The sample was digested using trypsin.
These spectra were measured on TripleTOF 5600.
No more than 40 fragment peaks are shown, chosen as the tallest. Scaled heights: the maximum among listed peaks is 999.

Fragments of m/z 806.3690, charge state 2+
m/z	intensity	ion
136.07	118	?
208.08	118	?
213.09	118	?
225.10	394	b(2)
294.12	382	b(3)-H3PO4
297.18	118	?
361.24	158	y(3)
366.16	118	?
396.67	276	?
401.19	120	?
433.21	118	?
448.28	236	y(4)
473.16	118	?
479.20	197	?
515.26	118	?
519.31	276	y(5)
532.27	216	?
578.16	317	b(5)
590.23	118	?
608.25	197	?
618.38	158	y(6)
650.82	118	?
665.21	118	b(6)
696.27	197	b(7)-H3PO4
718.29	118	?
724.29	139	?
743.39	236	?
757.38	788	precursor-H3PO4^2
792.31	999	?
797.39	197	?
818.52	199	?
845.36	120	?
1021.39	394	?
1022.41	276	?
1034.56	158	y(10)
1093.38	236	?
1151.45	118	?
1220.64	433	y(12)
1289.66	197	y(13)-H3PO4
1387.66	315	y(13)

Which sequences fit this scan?
SHS[Phospho]GESESIVASTLK
Conf.: secure

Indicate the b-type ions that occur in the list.
b2, b5 and b6.